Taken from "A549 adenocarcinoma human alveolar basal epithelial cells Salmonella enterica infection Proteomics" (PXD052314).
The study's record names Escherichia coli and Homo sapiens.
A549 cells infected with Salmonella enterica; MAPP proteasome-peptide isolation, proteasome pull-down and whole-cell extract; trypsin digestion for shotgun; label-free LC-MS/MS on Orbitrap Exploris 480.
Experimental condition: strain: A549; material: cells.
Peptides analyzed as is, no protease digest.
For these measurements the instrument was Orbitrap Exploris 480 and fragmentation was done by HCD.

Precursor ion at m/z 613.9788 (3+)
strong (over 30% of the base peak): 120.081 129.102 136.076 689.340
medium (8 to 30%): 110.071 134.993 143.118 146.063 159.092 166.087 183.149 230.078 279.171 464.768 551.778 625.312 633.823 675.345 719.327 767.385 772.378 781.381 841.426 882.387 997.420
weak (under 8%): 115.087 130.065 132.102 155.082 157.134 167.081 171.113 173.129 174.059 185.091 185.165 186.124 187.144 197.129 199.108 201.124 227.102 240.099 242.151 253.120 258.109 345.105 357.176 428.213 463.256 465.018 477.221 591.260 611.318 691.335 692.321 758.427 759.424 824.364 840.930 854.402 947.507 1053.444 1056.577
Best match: ERFRCPEALFQPSFL (low, 45%); or ERFRCPEAIFQPSFL (low, 45%)
The sequence fits with Ile and with Leu.
Observed mass: 1838.915 Da
Identified fragments (top candidate):
132.102 → y1 +L
279.171 → y2 +F
463.256 → y4 +PS
551.778 → b9++
625.312 → b10++ +F
689.340 → b11++ +Q
781.381 → b13++ +PS
772.378 → b13-H2O++
120.081 → immonium F